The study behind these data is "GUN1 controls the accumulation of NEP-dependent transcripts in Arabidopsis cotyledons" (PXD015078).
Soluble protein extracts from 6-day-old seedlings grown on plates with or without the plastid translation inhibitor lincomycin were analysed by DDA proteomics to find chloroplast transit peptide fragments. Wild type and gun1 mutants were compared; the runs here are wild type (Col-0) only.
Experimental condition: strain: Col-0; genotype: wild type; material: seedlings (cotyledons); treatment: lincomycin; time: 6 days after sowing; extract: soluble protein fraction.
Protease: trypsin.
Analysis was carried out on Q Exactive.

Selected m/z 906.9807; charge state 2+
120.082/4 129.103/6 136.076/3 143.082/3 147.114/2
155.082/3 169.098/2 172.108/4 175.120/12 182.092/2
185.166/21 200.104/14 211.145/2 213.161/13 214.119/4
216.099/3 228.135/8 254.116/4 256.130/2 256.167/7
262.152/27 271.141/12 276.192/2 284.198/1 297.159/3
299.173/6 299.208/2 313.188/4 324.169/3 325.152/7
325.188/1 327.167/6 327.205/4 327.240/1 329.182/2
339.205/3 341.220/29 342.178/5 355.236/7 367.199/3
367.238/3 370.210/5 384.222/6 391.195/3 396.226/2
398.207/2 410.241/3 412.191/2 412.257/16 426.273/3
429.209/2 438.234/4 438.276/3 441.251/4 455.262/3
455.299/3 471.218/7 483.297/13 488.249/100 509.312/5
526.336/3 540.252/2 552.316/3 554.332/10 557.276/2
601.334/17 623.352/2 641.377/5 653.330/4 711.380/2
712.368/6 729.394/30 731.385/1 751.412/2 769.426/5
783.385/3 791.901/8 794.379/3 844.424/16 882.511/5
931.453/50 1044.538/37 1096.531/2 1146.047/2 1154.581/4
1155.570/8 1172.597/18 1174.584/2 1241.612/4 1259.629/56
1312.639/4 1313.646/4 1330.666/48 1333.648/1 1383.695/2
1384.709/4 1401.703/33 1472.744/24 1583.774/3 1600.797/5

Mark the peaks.
143.08 int AA | 172.11 int QA-CO | 175.12 y1 | 185.17 a2 | 200.10 int QA | 211.15 int LP | 213.16 b2 | 214.12 int AAA | 216.10 int SQ | 228.14 int VQ | 262.15 y2 | 271.14 int QAA | 299.17 int VQA | 329.18 int SQL | 339.21 int QLP | 341.22 b3 | 342.18 int QAAA | 370.21 int VQAA | 391.20 y3 | 412.26 b4 | 455.30 a5 | 471.22 y4-NH3 | 483.30 b5 | 488.25 y4 | 526.34 a6 | 554.33 b6 | 601.33 y5 | 623.35 b7-H2O | 711.38 y6-H2O | 712.37 y6-NH3 | 729.39 y6 | 751.41 b8-H2O | 769.43 b8 | 791.90 y15-H2O 2+ | 844.42 y7 | 882.51 b9 | 931.45 y8 | 1044.54 y9 | 1154.58 y10-H2O | 1155.57 y10-NH3 | 1172.60 y10 | 1241.61 y11-H2O | 1259.63 y11 | 1313.65 y12-NH3 | 1330.67 y12 | 1383.70 y13-H2O | 1401.70 y13 | 1472.74 y14 | 1583.77 y15-NH3 | 1600.80 y15

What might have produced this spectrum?
LVQAAASQLSDQLPESR
Assignment confidence: confident
Not ruled out: nothing close

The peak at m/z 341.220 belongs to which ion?
The signal at m/z 341.220 corresponds to b3, namely the first 3 residues (LVQ), charge 1+.